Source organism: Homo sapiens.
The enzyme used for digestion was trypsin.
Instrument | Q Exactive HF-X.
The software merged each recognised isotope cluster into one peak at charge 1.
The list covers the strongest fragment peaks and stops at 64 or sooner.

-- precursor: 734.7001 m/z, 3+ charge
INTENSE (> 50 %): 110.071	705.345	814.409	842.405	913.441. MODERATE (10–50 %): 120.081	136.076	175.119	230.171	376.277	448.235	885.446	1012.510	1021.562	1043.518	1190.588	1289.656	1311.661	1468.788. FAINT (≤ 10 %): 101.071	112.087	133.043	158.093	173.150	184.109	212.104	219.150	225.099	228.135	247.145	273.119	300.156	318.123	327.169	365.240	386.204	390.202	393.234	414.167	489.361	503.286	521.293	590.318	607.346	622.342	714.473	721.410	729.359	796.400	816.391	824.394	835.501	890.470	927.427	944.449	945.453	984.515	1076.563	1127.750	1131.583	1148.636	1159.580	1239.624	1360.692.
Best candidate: [TMT6plex]-C[Carbamidomethyl]LSDHAVFVQSYYLDR, confident, 99%
Formula: C96[13C]4H149N24[15N]O29S
Mass error: +0.3 ppm
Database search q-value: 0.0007
From protein: Mothers against decapentaplegic homolog 4 (SMAD4, Q13485)
Protein positions: 401-416
Neutral mass: 2201.078 Da
Order taken from the database: Y12-D15
Peak identities:
- 175.119: y1
- 729.359: y5
- 816.391: y6
- 944.449: y7
- 1043.518: y8
- 1190.588: y9
- 1289.656: y10
- 1360.692: y11
- 390.202: b1
- 503.286: b2
- 590.318: b3
- 705.345: b4
- 842.405: b5
- 913.441: b6
- 1012.510: b7
- 1159.580: b8
- 158.093: y1-NH3
- 273.119: y2-NH3
- 386.204: y3-NH3
- 927.427: y7-NH3
- 824.394: b5-H2O
- 814.409: a5
- 885.446: a6
- 984.515: a7
- 1131.583: a8
- 219.150: internal-VF-CO
- 228.135: internal-VQ
- 247.145: internal-VF
- 414.167: internal-SYY
- 101.071: immonium Q
- 110.071: immonium H
- 112.087: immonium R-NH3
- 120.081: immonium F
- 133.043: immonium C(cam)
- 136.076: immonium Y
- 230.171: cleaved tag
- 945.453: y7 M+1